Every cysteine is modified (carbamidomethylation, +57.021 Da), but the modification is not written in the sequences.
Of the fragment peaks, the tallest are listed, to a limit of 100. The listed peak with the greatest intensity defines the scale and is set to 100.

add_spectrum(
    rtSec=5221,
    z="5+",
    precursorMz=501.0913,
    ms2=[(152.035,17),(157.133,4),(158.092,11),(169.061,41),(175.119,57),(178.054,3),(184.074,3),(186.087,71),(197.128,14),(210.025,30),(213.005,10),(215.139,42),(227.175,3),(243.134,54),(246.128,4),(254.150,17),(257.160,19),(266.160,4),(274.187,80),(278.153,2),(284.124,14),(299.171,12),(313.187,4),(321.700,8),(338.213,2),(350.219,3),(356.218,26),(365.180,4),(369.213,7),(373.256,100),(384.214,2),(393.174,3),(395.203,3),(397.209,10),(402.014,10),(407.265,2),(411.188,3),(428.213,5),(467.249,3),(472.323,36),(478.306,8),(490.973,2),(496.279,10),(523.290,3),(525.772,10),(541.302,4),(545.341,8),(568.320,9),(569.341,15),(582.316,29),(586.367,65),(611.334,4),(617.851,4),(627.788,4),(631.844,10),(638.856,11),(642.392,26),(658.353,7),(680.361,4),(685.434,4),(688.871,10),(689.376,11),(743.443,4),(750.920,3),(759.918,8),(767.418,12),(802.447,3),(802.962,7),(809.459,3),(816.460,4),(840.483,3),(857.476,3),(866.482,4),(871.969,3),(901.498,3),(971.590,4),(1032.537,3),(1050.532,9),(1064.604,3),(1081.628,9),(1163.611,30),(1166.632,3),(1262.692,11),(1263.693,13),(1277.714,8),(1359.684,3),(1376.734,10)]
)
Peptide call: GQIEILPFKEHKPADLVNVVVR [firm, 99%]
PTMs: none | Calculated monoisotopic mass: 2500.4166 Da | Precursor error: +1.4 ppm | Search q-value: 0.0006 | Stretches of unproven order: G1-Q2, L6-K12, P13-L16
Assigned peaks: a2 158.092, b2-NH3 169.061, y1 175.119, b2 186.087, int(IE-CO) 215.139, int(IL) 227.175, int(IE) 243.134, y2-NH3 257.160, int(HK) 266.160, y2 274.187, int(PAD) 284.124, b3 299.171, int(VNV) 313.187, int(IEI) 356.218, y3 373.256, int(KEH) 395.203, int(PADL) 397.209, b4-NH3 411.188, b4 428.213, y4 472.323, int(PADLV) 496.279, b5-H2O 523.290, b5 541.302, y5-NH3 569.341, y5 586.367, y6 685.434, b13-NH3^2 750.920, int(PFKEHK) 767.418, y10-NH3 1064.604, y10 1081.628

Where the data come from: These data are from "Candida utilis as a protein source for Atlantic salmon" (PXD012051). Sample origin: Salmo salar. Experimental condition: material: blood plasma. Cleavage enzyme: trypsin. Instrument of acquisition: Q Exactive.